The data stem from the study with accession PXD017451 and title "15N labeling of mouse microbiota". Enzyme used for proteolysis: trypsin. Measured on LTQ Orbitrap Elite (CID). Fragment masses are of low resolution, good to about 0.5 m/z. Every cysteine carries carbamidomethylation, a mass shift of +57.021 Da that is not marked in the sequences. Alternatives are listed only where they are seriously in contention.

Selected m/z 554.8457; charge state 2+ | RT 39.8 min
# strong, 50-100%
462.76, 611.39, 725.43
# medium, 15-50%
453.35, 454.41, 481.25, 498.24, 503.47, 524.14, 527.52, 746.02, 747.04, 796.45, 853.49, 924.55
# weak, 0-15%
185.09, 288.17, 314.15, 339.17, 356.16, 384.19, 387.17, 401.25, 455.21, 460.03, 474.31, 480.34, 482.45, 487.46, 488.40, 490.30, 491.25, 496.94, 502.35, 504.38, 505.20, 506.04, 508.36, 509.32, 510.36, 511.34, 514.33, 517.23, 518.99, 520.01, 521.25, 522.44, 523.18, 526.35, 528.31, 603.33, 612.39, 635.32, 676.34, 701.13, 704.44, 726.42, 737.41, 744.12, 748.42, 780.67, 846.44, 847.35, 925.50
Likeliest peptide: LAAGANPIILR
ID confidence: confident, 99%
Other candidates: none in contention
Calculated monoisotopic mass: 1107.6764 Da
Precursor error: +0.4 ppm
Matched intensity: 48%
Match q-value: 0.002
Precursor neutral mass: 1107.677 Da
Termini: one end was not made by the enzyme
Labelled peaks:
| m/z | ion |
|---|---|
| 185.09 | b2+ |
| 288.17 | y2+ |
| 384.19 | b5+ |
| 401.25 | y3+ |
| 462.76 | y9++ |
| 481.25 | b6-NH3+ |
| 482.45 | b6-NH3+ iso1 |
| 498.24 | b6+ |
| 514.33 | y4+ |
| 611.39 | y5+ |
| 612.39 | y5+ iso1 |
| 725.43 | y6+ |
| 726.42 | y6+ iso1 |
| 796.45 | y7+ |
| 853.49 | y8+ |
| 924.55 | y9+ |
| 925.50 | y9+ iso1 |